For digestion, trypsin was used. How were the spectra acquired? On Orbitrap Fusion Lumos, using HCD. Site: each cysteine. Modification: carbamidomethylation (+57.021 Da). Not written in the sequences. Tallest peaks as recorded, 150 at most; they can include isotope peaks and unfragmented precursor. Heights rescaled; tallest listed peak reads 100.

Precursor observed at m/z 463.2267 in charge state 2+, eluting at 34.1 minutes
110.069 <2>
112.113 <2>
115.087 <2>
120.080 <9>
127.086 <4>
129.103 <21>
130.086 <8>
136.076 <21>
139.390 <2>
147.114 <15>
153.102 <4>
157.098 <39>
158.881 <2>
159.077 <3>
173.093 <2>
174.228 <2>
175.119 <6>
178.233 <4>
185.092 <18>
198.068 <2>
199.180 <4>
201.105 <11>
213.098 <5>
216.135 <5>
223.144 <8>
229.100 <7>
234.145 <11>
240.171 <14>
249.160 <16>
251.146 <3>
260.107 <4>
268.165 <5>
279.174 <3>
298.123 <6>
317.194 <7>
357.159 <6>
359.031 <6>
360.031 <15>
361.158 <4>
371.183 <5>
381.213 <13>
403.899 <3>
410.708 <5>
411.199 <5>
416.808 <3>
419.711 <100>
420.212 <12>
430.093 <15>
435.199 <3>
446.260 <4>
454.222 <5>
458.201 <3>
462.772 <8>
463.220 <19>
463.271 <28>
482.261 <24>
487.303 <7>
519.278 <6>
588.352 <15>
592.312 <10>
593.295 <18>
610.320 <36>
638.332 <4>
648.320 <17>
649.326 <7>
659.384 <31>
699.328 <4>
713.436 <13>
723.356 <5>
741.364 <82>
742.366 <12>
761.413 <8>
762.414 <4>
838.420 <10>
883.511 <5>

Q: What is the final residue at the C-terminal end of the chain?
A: Lysine (K)

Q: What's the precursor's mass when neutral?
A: Evaluating 2 × (m/z − 1.00728) gives 924.439 Da.

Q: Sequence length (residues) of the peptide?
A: The peptide has 8 residues.

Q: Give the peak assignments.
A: imm(F) 120.080, y1-18 129.103, y1-17 130.086, y1 147.114, a2 157.098, b2 185.092, internal PM-28 201.105, y2-18 216.135, internal PM 229.100, y2 234.145, internal MQ 260.107, b3-18 298.123, internal PMQ 357.159, y6(2+) 371.183, y3 381.213, y7-18(2+) 410.708, y7-17(2+) 411.199, y7(2+) 419.711, y7(2+)+i 420.212, p-18(2+) 454.222, y4 482.261, y5-18 592.312, y5-17 593.295, y5 610.320, y6-18 723.356, y6 741.364, y6+i 742.366, y7 838.420

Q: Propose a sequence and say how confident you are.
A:
1) SPMQTFSK | very high, 99%

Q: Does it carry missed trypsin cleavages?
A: None were missed.